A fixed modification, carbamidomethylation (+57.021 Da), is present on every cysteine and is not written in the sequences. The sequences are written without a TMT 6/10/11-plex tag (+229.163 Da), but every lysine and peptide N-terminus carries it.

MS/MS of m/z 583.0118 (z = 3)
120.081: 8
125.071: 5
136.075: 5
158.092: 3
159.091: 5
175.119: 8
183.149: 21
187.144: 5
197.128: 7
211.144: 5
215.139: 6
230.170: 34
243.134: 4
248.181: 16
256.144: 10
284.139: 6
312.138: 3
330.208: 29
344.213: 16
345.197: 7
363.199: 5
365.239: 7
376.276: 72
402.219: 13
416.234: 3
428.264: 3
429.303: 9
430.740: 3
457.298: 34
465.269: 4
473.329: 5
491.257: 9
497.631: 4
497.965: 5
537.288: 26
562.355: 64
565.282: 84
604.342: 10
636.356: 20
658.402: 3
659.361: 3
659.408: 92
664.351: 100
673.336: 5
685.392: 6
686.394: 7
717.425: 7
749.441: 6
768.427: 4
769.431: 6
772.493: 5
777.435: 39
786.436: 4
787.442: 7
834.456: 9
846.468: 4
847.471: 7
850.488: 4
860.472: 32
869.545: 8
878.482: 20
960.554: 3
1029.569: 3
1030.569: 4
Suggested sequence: DGYVLTPLPWK
Probability: 99%
Calculated monoisotopic mass: 1746.0122 Da
Mass error: +0.8 ppm
Cleavages seen: 10 of 10
From protein: Family with sequence similarity 171, member B (Fam171b, D3ZTG3)
Position in protein: 139-149
Peaks accounted for: imm(Y) at 136.075 | imm(W) at 159.091 | int. PL-CO at 183.149 | int. LT-CO at 187.144 | int. LT-H2O at 197.128 | int. PL at 211.144 | int. LT at 215.139 | intact tag at 230.170 | int. PW-CO at 256.144 | int. PW at 284.139 | y3++ at 330.208 | b1 at 345.197 | y1 at 376.276 | b2 at 402.219 | a3 at 537.288 | y2 at 562.355 | b3 at 565.282 | a4 at 636.356 | y3 at 659.408 | b4 at 664.351 | a5 at 749.441 | y4 at 772.493 | b5 at 777.435 | a6 at 850.488 | b6-H2O at 860.472 | y5 at 869.545 | b6 at 878.482
Likely co-fragmented peptide: NIPMTLELLQSTR (3+, m/z 582.33): y1 at 175.119 | y3 at 363.199 | b2 at 457.298 | y4 at 491.257 | y5 at 604.342 | b4 at 685.392 | y6 at 717.425 | b5 at 786.436 | y7 at 846.468

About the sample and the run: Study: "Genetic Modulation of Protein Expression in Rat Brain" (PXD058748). Sample origin: Rattus norvegicus. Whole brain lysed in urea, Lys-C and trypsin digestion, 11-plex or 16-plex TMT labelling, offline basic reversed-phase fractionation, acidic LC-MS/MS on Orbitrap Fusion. Sample details: material: whole brain. Peptides were generated by digestion with trypsin. Recorded with HCD fragmentation (instrument: Orbitrap Fusion).